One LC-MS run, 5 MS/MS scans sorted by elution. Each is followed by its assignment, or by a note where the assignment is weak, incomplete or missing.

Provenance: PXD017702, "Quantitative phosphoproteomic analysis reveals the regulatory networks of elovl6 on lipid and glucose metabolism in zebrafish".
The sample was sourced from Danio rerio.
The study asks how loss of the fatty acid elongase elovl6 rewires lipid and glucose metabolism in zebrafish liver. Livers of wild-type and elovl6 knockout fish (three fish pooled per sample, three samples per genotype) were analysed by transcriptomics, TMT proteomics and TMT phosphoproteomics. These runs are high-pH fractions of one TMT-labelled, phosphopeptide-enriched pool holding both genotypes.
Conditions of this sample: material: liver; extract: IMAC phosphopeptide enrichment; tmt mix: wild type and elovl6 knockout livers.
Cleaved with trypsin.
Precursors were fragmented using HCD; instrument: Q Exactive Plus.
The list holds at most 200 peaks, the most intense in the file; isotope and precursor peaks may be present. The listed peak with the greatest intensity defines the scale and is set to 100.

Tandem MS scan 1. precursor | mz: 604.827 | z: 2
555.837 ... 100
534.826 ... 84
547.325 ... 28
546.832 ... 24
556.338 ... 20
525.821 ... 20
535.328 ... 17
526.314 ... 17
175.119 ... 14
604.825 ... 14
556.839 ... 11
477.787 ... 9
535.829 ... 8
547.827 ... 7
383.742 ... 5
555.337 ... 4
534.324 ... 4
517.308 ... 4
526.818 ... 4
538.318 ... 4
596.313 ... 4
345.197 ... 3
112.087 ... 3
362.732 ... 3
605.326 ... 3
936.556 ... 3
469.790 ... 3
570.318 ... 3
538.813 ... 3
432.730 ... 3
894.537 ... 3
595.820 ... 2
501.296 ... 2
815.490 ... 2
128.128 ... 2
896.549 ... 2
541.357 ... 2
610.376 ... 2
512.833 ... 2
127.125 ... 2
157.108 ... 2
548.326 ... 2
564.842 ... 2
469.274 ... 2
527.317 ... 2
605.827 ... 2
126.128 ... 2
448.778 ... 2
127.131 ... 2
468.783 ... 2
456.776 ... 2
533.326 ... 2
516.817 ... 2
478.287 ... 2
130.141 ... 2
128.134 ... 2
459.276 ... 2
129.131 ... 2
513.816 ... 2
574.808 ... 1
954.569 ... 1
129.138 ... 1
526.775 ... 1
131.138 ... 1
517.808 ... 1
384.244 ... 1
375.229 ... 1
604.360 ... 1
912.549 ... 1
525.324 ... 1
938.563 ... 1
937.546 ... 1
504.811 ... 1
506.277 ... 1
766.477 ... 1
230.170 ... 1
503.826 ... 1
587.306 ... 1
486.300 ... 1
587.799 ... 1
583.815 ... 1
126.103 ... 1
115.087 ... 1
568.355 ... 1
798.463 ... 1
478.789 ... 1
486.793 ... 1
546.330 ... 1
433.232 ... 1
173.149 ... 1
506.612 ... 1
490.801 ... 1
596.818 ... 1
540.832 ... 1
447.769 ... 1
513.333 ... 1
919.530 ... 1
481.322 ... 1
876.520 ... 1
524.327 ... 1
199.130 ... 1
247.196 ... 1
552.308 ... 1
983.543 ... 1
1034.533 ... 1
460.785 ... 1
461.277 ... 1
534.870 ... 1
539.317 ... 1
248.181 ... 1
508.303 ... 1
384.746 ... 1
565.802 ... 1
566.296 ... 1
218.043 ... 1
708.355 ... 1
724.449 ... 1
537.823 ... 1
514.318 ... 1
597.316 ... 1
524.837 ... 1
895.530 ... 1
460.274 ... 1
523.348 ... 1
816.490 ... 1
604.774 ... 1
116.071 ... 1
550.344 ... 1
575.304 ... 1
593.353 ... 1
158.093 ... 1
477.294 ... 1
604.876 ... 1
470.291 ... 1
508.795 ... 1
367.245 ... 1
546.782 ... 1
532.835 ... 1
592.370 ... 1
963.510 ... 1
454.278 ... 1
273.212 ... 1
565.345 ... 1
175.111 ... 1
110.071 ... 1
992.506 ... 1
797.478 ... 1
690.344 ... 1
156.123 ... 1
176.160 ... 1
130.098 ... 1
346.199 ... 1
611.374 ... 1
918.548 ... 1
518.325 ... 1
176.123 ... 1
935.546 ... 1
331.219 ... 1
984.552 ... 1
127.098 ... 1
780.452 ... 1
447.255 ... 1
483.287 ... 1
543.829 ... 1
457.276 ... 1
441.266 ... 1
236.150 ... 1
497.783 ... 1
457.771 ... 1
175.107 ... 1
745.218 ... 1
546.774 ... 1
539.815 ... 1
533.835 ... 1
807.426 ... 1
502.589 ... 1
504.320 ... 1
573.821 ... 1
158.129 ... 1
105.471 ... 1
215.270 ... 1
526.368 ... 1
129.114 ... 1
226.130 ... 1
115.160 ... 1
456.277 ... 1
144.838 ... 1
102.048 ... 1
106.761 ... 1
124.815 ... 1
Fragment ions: 175.119 -> y1; 331.219 -> y2; 541.357 -> y4; 708.355 -> y5; 432.730 -> y6 2+; 345.197 -> b1; 501.296 -> b2; 1034.533 -> b6; 157.108 -> y1-H2O; 158.093 -> y1-NH3; 523.348 -> y4-H2O; 524.327 -> y4-NH3; 610.376 -> y5-H3PO4; 690.344 -> y5-H2O; 766.477 -> y6-H3PO4; 383.742 -> y6-H3PO4 2+; 483.287 -> b2-H2O; 570.318 -> b3-H3PO4; 780.452 -> b5-H3PO4; 936.556 -> b6-H3PO4; 468.783 -> b6-H3PO4 2+; 555.837 -> p-H3PO4 2+; 595.820 -> p-H2O 2+; 596.313 -> p-NH3 2+; 604.825 -> p 2+; 367.245 -> int PIR; 112.087 -> imm. R-NH3; 129.114 -> imm. R; 230.170 -> intact tag; 126.128 -> reporter; 127.125 -> reporter; 127.131 -> reporter; 128.128 -> reporter; 128.134 -> reporter; 129.131 -> reporter; 129.138 -> reporter; 130.141 -> reporter; 131.138 -> reporter; 176.123 -> y1 13C; 346.199 -> b1 13C; 384.244 -> y6-H3PO4 2+ 13C; 384.746 -> y6-H3PO4 2+ 13C2; 433.232 -> y6 2+ 13C; 556.338 -> p-H3PO4 2+ 13C; 556.839 -> p-H3PO4 2+ 13C2; 596.818 -> p-NH3 2+ 13C; 597.316 -> p-NH3 2+ 13C2; 605.326 -> p 2+ 13C; 605.827 -> p 2+ 13C2; 611.374 -> y5-H3PO4 13C
Peptide call: [+229.1629]-DRS[+79.9663]PIRR (0.90); [+229.1629]-DRS[+79.9663]PLRR (0.05)
The sequence fits with Ile and with Leu.

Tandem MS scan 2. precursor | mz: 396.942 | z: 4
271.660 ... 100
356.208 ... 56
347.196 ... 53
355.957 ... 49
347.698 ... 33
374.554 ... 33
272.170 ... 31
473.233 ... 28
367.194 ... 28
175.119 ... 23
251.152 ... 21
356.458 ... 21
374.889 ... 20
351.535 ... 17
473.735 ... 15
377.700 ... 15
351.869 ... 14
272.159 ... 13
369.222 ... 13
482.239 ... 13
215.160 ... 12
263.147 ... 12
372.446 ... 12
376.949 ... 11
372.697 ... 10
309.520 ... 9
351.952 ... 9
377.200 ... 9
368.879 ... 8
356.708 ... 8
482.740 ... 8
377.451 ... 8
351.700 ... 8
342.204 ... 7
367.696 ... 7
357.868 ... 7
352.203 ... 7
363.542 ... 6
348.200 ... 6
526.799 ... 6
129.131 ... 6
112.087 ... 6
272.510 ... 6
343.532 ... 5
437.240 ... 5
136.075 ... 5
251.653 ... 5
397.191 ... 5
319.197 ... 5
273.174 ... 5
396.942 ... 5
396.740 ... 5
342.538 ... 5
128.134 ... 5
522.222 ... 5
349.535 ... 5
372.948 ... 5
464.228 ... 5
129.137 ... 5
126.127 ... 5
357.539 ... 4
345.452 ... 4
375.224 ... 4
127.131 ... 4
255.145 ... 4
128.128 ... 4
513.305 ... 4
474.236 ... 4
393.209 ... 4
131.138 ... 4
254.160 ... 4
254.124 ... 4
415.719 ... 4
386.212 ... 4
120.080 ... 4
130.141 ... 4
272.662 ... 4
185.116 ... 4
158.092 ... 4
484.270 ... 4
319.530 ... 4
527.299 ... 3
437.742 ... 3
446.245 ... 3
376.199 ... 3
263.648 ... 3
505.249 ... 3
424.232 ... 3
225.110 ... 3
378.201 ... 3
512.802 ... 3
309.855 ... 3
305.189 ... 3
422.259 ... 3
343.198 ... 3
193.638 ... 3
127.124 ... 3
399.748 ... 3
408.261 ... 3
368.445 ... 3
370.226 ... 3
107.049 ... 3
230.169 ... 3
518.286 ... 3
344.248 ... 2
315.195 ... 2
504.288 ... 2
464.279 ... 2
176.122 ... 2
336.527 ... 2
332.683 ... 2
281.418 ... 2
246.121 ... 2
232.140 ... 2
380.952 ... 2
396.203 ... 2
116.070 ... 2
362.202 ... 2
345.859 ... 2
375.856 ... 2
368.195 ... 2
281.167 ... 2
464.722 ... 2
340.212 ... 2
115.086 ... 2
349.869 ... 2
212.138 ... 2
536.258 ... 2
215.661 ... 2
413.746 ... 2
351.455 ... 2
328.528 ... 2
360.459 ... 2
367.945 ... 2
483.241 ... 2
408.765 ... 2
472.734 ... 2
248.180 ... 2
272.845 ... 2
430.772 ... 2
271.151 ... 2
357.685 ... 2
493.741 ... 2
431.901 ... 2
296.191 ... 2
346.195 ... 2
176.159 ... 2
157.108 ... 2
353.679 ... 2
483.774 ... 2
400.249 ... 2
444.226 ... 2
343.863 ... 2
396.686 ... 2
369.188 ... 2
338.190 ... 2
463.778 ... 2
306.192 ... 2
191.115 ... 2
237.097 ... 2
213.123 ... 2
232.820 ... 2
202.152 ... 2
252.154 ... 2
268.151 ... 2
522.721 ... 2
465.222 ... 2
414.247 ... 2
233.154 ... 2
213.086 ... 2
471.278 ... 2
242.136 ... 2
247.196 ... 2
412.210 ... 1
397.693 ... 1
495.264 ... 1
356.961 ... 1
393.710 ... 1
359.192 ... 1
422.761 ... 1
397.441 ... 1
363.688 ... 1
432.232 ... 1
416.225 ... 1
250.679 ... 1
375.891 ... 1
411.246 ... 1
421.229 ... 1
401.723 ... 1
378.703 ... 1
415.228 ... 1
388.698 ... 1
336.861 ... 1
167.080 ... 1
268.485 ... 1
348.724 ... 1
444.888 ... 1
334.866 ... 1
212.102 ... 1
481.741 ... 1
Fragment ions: 175.119 -> y1; 272.170 -> y2; 271.660 -> y4 2+; 377.700 -> y6 2+; 193.638 -> b1 2+; 251.152 -> b2 2+; 332.683 -> b3 2+; 522.222 -> b6 2+; 157.108 -> y1-H2O; 158.092 -> y1-NH3; 254.160 -> y2-H2O; 255.145 -> y2-NH3; 411.246 -> y3-NH3; 263.147 -> y4-NH3 2+; 369.188 -> y6-NH3 2+; 412.210 -> y7-H3PO4 2+; 493.741 -> y8-H3PO4 2+; 484.270 -> b2-NH3; 367.194 -> b4-H3PO4 2+; 415.719 -> b5-H3PO4 2+; 473.233 -> b6-H3PO4 2+; 372.446 -> p-H3PO4 4+; 396.942 -> p 4+; 112.087 -> imm. R-NH3; 136.075 -> imm. Y; 230.169 -> intact tag; 126.127 -> reporter; 127.124 -> reporter; 127.131 -> reporter; 128.128 -> reporter; 128.134 -> reporter; 129.131 -> reporter; 129.137 -> reporter; 130.141 -> reporter; 131.138 -> reporter; 176.122 -> y1 13C; 251.653 -> b2 2+ 13C; 252.154 -> b2 2+ 13C2; 263.648 -> y4-NH3 2+ 13C; 272.159 -> y4 2+ 13C; 272.662 -> y4 2+ 13C2; 367.696 -> b4-H3PO4 2+ 13C; 368.195 -> b4-H3PO4 2+ 13C2; 372.697 -> p-H3PO4 4+ 13C; 372.948 -> p-H3PO4 4+ 13C2; 378.201 -> y6 2+ 13C; 378.703 -> y6 2+ 13C2; 397.191 -> p 4+ 13C; 397.441 -> p 4+ 13C2; 397.693 -> p 4+ 13C3; 416.225 -> b5-H3PO4 2+ 13C; 473.735 -> b6-H3PO4 2+ 13C; 474.236 -> b6-H3PO4 2+ 13C2; 522.721 -> b6 2+ 13C
Peptide call: [+229.1629]-RDYS[+79.9663]PDNRPR (0.99)

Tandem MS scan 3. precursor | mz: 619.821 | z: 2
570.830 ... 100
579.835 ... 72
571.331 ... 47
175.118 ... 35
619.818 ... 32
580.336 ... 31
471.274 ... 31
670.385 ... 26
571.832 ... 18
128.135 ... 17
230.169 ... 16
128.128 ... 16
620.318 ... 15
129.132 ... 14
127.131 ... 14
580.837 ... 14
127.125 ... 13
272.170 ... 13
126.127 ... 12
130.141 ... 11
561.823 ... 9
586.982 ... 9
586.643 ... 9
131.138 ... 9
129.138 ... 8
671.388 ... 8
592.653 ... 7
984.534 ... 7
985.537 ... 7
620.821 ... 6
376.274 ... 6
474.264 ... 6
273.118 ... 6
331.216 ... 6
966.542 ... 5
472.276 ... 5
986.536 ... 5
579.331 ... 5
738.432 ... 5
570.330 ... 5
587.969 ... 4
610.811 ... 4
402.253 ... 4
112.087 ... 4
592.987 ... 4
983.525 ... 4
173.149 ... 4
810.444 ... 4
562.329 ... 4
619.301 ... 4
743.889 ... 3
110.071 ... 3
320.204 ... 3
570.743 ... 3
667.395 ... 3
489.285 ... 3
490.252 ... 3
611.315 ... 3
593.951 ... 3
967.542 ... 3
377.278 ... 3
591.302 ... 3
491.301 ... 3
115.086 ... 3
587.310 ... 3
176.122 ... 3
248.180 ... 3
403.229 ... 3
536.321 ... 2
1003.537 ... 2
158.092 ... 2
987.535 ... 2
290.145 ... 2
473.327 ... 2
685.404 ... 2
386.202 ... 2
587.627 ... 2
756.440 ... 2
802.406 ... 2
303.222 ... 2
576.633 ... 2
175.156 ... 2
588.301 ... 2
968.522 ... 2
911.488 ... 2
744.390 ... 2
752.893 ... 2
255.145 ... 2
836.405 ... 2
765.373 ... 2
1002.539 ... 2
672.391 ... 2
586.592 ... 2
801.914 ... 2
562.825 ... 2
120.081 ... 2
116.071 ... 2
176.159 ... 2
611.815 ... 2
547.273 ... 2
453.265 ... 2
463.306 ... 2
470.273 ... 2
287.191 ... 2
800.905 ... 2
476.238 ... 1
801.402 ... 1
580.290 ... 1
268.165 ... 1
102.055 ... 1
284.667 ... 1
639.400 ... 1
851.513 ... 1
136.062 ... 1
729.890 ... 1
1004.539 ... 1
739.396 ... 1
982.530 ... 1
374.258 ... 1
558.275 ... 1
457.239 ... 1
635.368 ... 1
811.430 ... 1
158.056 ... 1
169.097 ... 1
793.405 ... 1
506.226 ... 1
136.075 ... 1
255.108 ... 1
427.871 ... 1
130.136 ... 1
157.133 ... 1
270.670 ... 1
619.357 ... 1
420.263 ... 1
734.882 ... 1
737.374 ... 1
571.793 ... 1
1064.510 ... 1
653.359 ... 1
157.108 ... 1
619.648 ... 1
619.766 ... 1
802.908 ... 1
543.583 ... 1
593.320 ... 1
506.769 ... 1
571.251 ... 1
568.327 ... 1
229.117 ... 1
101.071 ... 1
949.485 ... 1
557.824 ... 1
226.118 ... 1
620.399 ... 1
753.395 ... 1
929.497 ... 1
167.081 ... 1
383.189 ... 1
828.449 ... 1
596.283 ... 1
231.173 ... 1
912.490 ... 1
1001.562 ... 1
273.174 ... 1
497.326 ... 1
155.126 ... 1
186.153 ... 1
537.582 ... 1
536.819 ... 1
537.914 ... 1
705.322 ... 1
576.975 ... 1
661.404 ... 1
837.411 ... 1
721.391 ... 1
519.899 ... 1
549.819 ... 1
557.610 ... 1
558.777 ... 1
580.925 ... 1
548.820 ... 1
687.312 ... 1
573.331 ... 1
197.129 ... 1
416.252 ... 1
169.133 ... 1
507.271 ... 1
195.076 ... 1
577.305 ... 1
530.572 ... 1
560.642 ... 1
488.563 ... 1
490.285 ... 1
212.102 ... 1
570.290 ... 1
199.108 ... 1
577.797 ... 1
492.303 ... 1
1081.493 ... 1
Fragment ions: 175.118 -> y1; 290.145 -> y2; 403.229 -> y3; 474.264 -> y4; 573.331 -> y5; 670.385 -> y6; 331.216 -> b1; 402.253 -> b2; 765.373 -> b5; 836.405 -> b6; 949.485 -> b7; 1064.510 -> b8; 157.108 -> y1-H2O; 158.092 -> y1-NH3; 273.118 -> y2-NH3; 386.202 -> y3-NH3; 457.239 -> y4-NH3; 653.359 -> y6-NH3; 810.444 -> y8-H3PO4; 471.274 -> b3-H3PO4; 568.327 -> b4-H3PO4; 667.395 -> b5-H3PO4; 738.432 -> b6-H3PO4; 851.513 -> b7-H3PO4; 966.542 -> b8-H3PO4; 303.222 -> a1; 374.258 -> a2; 737.374 -> a5; 570.830 -> p-H3PO4 2+; 610.811 -> p-H2O 2+; 619.818 -> p 2+; 169.133 -> int PV-CO; 197.129 -> int PV; 229.117 -> int ID; 268.165 -> int PVA; 112.087 -> imm. R-NH3; 230.169 -> intact tag; 126.127 -> reporter; 127.125 -> reporter; 127.131 -> reporter; 128.128 -> reporter; 128.135 -> reporter; 129.132 -> reporter; 129.138 -> reporter; 130.136 -> reporter; 130.141 -> reporter; 131.138 -> reporter; 176.122 -> y1 13C; 231.173 -> intact tag 13C; 472.276 -> b3-H3PO4 13C; 571.331 -> p-H3PO4 2+ 13C; 571.832 -> p-H3PO4 2+ 13C2; 611.315 -> p-H2O 2+ 13C; 611.815 -> p-H2O 2+ 13C2; 620.318 -> p 2+ 13C; 620.821 -> p 2+ 13C2; 671.388 -> y6 13C; 672.391 -> y6 13C2; 837.411 -> b6 13C; 967.542 -> b8-H3PO4 13C
Peptide call: [+229.1629]-TAS[+79.9663]PVAIDR (0.99)

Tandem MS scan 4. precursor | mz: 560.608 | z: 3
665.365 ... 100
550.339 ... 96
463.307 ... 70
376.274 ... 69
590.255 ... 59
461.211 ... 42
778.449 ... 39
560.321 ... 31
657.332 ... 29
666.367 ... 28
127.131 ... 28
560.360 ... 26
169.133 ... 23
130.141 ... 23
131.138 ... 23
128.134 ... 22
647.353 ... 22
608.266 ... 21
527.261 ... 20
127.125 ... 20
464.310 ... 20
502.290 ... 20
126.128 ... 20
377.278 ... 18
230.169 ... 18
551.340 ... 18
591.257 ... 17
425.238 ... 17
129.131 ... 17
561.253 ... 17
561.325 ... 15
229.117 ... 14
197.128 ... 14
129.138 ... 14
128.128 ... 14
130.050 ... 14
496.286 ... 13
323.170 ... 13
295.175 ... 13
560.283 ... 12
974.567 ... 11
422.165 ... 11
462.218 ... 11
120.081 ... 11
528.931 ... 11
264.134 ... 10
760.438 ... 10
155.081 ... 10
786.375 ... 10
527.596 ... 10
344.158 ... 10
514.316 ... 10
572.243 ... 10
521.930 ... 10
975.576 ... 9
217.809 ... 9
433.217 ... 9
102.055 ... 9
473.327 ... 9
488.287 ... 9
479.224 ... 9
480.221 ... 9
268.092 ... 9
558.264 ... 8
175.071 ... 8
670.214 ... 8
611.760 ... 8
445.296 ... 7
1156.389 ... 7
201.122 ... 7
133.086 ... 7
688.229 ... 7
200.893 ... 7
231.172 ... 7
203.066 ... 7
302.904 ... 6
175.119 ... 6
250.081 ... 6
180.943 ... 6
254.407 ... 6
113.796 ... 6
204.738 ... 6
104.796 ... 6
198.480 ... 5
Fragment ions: 376.274 -> y1; 463.307 -> y2; 550.339 -> y3; 665.365 -> y4; 778.449 -> y5; 974.567 -> y7; 445.296 -> y2-H2O; 647.353 -> y4-H2O; 760.438 -> y5-H2O; 608.266 -> b7-H3PO4; 688.229 -> b7-H2O; 102.055 -> a1; 155.081 -> int PG; 169.133 -> int PV-CO; 175.071 -> int SS; 197.128 -> int PV; 201.122 -> int LD-CO; 203.066 -> int DS; 229.117 -> int LD; 323.170 -> int PGPA; 425.238 -> int PVLD; 230.169 -> intact tag; 126.128 -> reporter; 127.125 -> reporter; 127.131 -> reporter; 128.128 -> reporter; 128.134 -> reporter; 129.131 -> reporter; 129.138 -> reporter; 130.141 -> reporter; 131.138 -> reporter; 231.172 -> intact tag 13C; 377.278 -> y1 13C; 464.310 -> y2 13C; 551.340 -> y3 13C; 666.367 -> y4 13C; 975.576 -> y7 13C
Peptide call: [+42.0106]-SSS[+79.9663]PGPAPVLDSSK[+229.1629] (0.65); [+42.0106]-S[+79.9663]SSPGPAPVLDSSK[+229.1629] (0.15); [+42.0106]-SS[+79.9663]SPGPAPVLDSSK[+229.1629] (0.10)
These differ only in where the modification sits.

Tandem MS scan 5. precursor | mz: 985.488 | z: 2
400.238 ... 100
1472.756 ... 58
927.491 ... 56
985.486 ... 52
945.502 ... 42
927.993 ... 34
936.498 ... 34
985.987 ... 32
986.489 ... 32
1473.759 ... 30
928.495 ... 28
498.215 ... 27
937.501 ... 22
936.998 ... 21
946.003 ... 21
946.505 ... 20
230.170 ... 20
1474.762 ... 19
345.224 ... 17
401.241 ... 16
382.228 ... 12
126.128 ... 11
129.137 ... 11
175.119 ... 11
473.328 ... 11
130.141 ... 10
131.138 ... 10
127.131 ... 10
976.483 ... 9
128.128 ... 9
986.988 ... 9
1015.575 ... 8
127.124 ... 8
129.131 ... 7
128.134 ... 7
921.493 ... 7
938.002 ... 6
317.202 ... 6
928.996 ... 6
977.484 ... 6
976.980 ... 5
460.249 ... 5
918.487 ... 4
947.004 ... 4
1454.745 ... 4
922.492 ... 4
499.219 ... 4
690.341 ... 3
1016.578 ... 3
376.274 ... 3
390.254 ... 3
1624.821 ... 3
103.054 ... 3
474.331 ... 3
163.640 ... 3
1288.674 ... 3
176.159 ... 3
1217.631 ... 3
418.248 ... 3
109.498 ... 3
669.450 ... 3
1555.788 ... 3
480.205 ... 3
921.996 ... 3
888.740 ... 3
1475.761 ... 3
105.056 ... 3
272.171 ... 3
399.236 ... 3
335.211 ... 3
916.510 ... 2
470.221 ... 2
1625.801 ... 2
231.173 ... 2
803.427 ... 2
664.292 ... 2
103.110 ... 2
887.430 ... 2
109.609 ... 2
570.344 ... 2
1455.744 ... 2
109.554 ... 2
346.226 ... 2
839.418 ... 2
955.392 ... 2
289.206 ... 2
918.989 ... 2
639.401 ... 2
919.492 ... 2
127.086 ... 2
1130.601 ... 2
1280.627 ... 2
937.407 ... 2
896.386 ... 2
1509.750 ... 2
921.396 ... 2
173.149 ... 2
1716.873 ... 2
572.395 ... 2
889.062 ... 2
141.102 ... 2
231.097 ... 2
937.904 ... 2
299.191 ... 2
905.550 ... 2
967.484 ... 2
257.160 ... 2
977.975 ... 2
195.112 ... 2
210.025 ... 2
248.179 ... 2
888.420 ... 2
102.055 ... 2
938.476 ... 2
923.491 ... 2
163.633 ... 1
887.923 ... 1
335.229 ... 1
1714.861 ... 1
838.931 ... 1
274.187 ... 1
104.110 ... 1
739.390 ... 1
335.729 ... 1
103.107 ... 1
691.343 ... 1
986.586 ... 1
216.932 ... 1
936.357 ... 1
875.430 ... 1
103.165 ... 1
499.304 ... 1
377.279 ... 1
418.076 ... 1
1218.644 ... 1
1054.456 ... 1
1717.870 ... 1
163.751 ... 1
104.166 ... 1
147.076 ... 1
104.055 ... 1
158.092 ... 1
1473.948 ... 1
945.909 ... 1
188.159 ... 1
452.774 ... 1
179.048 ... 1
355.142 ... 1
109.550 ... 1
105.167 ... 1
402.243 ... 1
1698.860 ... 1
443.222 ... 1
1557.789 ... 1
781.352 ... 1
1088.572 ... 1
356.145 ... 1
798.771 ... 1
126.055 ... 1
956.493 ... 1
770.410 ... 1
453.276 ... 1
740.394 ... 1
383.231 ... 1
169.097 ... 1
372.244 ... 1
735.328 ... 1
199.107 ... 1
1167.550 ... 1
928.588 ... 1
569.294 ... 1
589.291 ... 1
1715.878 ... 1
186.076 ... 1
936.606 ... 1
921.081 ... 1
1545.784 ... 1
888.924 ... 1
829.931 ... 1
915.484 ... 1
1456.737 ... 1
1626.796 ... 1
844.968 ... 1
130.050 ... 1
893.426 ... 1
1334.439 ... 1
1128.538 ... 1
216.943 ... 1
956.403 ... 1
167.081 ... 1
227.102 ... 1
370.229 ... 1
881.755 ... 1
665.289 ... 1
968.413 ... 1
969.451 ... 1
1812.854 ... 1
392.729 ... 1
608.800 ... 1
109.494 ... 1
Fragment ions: 175.119 -> y1; 274.187 -> y2; 345.224 -> y3; 460.249 -> y4; 589.291 -> y5; 690.341 -> y6; 803.427 -> y7; 916.510 -> y8; 1015.575 -> y9; 1130.601 -> y10; 1217.631 -> y11; 1288.674 -> y12; 1472.756 -> y14; 317.202 -> b1; 498.215 -> b2; 955.392 -> b7; 1054.456 -> b8; 1167.550 -> b9; 1280.627 -> b10; 158.092 -> y1-NH3; 257.160 -> y2-NH3; 443.222 -> y4-NH3; 1454.745 -> y14-H2O; 1555.788 -> y15-H3PO4; 400.238 -> b2-H3PO4; 480.205 -> b2-H2O; 664.292 -> b4-H2O; 735.328 -> b5-H2O; 956.493 -> b8-H3PO4; 289.206 -> a1; 470.221 -> a2; 936.498 -> p-H3PO4 2+; 976.483 -> p-H2O 2+; 985.486 -> p 2+; 231.097 -> int TE; 102.055 -> imm. E; 230.170 -> intact tag; 126.128 -> reporter; 127.124 -> reporter; 127.131 -> reporter; 128.128 -> reporter; 128.134 -> reporter; 129.131 -> reporter; 129.137 -> reporter; 130.141 -> reporter; 131.138 -> reporter; 231.173 -> intact tag 13C; 346.226 -> y3 13C; 401.241 -> b2-H3PO4 13C; 402.243 -> b2-H3PO4 13C2; 499.219 -> b2 13C; 665.289 -> b4-H2O 13C; 691.343 -> y6 13C; 936.998 -> p-H3PO4 2+ 13C; 937.501 -> p-H3PO4 2+ 13C2; 938.002 -> p-H3PO4 2+ 13C3; 956.403 -> b7 13C; 976.980 -> p-H2O 2+ 13C; 977.484 -> p-H2O 2+ 13C2; 985.987 -> p 2+ 13C; 986.489 -> p 2+ 13C2; 986.988 -> p 2+ 13C3; 1016.578 -> y9 13C; 1218.644 -> y11 13C; 1455.744 -> y14-H2O 13C; 1456.737 -> y14-H2O 13C2; 1473.759 -> y14 13C; 1474.762 -> y14 13C2; 1475.761 -> y14 13C3
Peptide call: [+229.1629]-ST[+79.9663]PSASDVLLTEDAVR (0.99)